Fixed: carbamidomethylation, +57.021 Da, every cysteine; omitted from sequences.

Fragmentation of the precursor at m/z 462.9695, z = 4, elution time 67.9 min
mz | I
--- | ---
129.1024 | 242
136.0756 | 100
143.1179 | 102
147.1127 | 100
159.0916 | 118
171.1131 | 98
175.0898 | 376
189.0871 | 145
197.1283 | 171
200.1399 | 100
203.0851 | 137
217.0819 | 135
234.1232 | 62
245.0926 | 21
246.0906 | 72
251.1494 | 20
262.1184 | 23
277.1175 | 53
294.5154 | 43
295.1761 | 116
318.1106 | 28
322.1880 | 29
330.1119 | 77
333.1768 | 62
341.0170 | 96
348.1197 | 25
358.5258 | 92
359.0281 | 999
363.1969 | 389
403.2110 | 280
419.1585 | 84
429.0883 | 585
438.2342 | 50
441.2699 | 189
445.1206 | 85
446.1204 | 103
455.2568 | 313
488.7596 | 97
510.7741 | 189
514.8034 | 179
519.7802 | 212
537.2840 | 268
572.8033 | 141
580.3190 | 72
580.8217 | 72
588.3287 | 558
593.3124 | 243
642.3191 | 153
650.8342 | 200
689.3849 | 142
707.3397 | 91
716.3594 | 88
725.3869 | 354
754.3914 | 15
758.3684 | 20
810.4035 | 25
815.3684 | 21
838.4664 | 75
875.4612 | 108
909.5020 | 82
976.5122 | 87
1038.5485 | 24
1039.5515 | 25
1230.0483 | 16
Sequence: AMDTMNFEALHGKPMR
Chance of being right: 0.99
PTMs: none
Calculated mass: 1847.8481 Da
Explained intensity: 39%
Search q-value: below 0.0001
Residues whose order the peaks leave open: A1-M2, M5-N6, G12-K13, P14-R16
Labelled peaks:
a2	175.09
b2	203.09
b3	318.11
internal ALH	322.19
internal MDT-H2O	330.11
internal MDT	348.12
y6^2	363.20
y3	403.21
b4	419.16
y8^2	455.26
y9-H2O^2	510.77
y9^2	519.78
y5	588.33
y10^2	593.31
y12-NH3^2	707.34
y6	725.39
y7	838.47
y8	909.50
y9	1038.55
y9 isotope	1039.55
Probable co-eluting peptide: QLAPTWDKLGEK, charge 3, m/z 462.59; its peaks: y1 147.11, y3 333.18, y6 689.38, y7 875.46, y8 976.51

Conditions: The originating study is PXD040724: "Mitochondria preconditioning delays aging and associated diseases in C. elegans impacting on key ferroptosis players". Sampled organism(s): Caenorhabditis elegans. Conditions of this sample: material: whole worms; extract: tryptic digest of worm lysate. Proteins were digested with trypsin. Note that the instrument was Q Exactive.